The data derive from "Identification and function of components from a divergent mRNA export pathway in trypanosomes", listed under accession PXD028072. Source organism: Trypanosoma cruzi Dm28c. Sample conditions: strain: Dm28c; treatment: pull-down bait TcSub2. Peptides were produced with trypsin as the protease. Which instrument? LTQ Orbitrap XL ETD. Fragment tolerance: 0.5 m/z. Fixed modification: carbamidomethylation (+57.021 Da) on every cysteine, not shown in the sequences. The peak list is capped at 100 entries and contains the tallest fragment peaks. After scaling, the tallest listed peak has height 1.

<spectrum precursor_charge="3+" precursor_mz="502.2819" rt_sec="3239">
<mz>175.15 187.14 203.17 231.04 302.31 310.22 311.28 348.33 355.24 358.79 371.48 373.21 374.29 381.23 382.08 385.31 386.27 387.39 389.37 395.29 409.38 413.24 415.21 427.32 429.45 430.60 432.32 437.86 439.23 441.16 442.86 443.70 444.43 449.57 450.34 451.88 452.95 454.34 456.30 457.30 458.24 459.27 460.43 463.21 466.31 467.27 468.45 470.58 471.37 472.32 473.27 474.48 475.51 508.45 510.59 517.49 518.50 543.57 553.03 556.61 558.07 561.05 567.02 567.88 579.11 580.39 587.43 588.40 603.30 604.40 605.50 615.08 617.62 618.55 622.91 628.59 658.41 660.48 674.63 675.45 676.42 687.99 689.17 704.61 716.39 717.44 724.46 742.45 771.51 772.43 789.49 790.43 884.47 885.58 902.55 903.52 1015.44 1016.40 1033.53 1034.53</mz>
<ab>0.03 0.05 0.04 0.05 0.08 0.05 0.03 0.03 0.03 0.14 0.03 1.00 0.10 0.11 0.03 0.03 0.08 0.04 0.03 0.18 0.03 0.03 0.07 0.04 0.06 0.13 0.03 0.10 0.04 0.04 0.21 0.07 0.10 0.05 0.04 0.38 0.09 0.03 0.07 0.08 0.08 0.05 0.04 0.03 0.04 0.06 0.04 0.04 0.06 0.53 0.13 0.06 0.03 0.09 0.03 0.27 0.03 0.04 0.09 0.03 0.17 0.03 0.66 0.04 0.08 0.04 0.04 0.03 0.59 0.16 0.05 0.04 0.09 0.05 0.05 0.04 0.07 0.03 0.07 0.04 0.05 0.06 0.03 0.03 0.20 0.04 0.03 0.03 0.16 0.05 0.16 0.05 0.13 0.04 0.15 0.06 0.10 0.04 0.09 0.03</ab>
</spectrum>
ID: EPHIQALLMVPTR
Confidence: 0.99
Theoretical neutral mass: 1503.8232 Da | Precursor mass error: +0.5 ppm | Explained intensity: 59% | Backbone bonds with an ion: 6 of 12 | Protein's organism: Trypanosoma cruzi | Precursor neutral mass: 1503.824 Da | Residues whose order the peaks leave open: E1-A6, P11-T12
Peak identities:
373.21,y3
567.02,b10 2+
603.30,y5
472.32,y4
451.88,b8 2+
517.49,b9 2+
442.86,b8-H2O 2+
716.39,y6
395.29,b7 2+
604.40,y5 iso1
789.49,b7
902.55,b8
358.79,y6 2+
884.47,b8-H2O
473.27,y4 iso1
374.29,y3 iso1
1033.53,b9
508.45,b9-H2O 2+
302.31,y5 2+
415.21,y7 2+
903.52,b8 iso1
676.42,b6
790.43,b7 iso1
885.58,b8-H2O iso1
717.44,y6 iso1
355.24,y3-H2O
1034.53,b9 iso1
175.15,y1